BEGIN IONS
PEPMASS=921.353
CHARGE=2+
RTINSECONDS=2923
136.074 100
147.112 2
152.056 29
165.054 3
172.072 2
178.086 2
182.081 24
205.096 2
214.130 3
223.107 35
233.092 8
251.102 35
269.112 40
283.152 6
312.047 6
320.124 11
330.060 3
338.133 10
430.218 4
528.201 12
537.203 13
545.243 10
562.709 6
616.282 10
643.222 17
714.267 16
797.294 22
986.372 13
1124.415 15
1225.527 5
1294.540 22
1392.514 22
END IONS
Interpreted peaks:
  136.074 Y immonium
  269.112 y2
  251.102 y2-18
  182.081 y1
  797.294 b7-18
  1392.514 b13-18
  643.222 b5
  714.267 b6
  986.372 b9
  537.203 b10^2
  528.201 b4
  320.124 int(SSY-18)
  545.243 b5-98
  616.282 b6-98
  338.133 int(SSY)
  283.152 b3-98
  1225.527 b12-98
  430.218 b4-98
  214.130 b2
  172.072 int(GN)
Possible sequences: {"RGS[Phospho]FDATGNSSYSYSY": "99%"}
Modified residues: phosphorylation on S3
Cleavages seen: 8 of 15
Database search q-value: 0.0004
Protein match: Desmoplakin (DSP, P15924)
Position in protein: 2847-2862
Precursor neutral mass: 1840.691 Da
Specificity: one end was not made by the enzyme

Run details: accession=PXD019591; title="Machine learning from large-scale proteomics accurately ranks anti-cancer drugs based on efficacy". The sample originates from Homo sapiens. Recorded for this sample: material: cancer cell line. The peptides result from digestion with trypsin. Acquisition instrument: Q Exactive Plus.